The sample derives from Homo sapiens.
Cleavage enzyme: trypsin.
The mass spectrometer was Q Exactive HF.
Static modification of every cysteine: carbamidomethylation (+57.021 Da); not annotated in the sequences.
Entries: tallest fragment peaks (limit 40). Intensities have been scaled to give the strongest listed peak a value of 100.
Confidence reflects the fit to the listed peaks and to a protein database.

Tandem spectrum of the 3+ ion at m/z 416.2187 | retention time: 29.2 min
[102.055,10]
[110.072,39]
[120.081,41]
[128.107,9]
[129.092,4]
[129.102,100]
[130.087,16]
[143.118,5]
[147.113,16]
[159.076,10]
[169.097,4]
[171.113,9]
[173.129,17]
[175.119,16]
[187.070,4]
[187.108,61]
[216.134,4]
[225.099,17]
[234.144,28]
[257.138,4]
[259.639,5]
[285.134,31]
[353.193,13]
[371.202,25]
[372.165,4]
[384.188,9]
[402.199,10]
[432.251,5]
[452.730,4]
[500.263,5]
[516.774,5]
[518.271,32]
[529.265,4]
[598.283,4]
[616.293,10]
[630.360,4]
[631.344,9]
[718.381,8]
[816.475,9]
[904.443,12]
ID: DVKGESLFHSK
ID confidence: 0.99
Molecular formula: C55H87N15O18; Calculated monoisotopic mass: 1245.6354 Da; Precursor mass error: -0.9 ppm; Share of listed intensity explained: 85%; Observed mass: 1245.634 Da
Peak assignments: 102.055 immonium E, 110.072 immonium H, 120.081 immonium F, 129.102 y1-H2O, 130.087 y1-NH3, 147.113 y1, 159.076 int(GE-CO), 187.070 int(GE), 187.108 a2, 216.134 y2-H2O, 225.099 int(HS), 234.144 y2, 257.138 int(FH-CO), 259.639 y4^2, 285.134 int(FH), 353.193 y3-H2O, 371.202 y3, 372.165 int(FHS), 402.199 int(KGES), 452.730 y8^2, 500.263 y4-H2O, 516.774 y9^2, 518.271 y4, 529.265 b5, 598.283 b6-H2O, 616.293 b6, 631.344 y5, 718.381 y6, 904.443 y8